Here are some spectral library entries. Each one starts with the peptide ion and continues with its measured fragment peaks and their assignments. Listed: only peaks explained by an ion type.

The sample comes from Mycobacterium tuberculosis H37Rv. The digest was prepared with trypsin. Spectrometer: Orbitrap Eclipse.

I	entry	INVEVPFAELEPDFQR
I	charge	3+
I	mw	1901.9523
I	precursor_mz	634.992
Mass	Rel. Int.	assignment
120.081	29	F immonium
175.119	13	y1+
197.129	6	VP internal
200.140	4	a2+
201.087	5	AE internal
211.107	4	b2-NH3+
213.087	3	PD internal
215.139	4	EL-CO internal
217.133	8	PF-CO internal
228.135	14	b2+
243.134	4	EL internal
245.128	6	PF internal
303.176	4	y2+
316.166	7	PFA internal
327.202	5	b3+
331.667	24	y5++
343.162	8	NVE internal
442.231	9	NVEV internal
445.211	17	PFAE internal
450.248	23	y3+
456.247	12	b4+
555.315	12	b5+
558.291	8	PFAEL internal
565.274	11	y4+
645.301	5	y5-NH3+
652.369	7	b6+
662.327	100	y5+
773.360	10	y6-H2O+
791.371	28	y6+
799.443	7	b7+
904.455	12	y7+
999.513	14	b9+
1033.497	10	y8+
1104.540	7	y9+
END
Certainty: 99%

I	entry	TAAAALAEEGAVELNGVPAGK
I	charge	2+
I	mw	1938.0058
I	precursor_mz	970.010
Mass	Rel. Int.	assignment
129.102	5	y1-H2O+
147.112	5	y1+
173.092	7	b2+
204.134	11	y2+
226.119	8	b3-H2O+
244.130	10	b3+
275.174	4	y3+
285.157	8	LNG internal
297.157	9	b4-H2O+
315.167	9	b4+
354.212	6	y4-H2O+
368.193	13	b5-H2O+
372.225	100	y4+
386.205	22	b5+
454.267	4	y5-NH3+
471.294	7	y5+
481.275	8	b6-H2O+
499.287	10	b6+
528.317	7	y6+
552.315	9	b7-H2O+
570.328	5	b7+
642.357	6	y7+
755.441	8	y8+
884.477	6	y9+
885.431	5	b10+
983.552	8	y10+
1054.590	5	y11+
1111.609	17	y12+
1240.654	10	y13+
1369.710	10	y14+
1440.732	9	y15+
END
Certainty: 99%

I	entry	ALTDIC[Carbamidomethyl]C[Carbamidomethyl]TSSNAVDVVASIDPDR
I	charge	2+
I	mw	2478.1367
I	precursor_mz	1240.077
Mass	Rel. Int.	assignment
157.133	8	a2+
175.119	18	y1+
185.130	6	b2+
387.200	100	y3+
401.201	14	b4+
502.228	16	y4+
514.290	10	b5+
674.325	11	b6+
702.341	16	y6+
773.381	33	y7+
872.450	20	y8+
971.527	7	y9+
1086.545	20	y10+
1185.610	13	y11+
1256.657	12	y12+
1294.535	9	b12+
1370.674	10	y13+
END
Certainty: 99%

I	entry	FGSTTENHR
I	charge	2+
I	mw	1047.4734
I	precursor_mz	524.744
Mass	Rel. Int.	assignment
120.081	100	F immonium
175.119	40	y1+
422.697	29	y7++
555.269	34	y4+
656.312	64	y5+
757.371	37	y6+
844.401	43	y7+
901.425	57	y8+
END
Certainty: 99%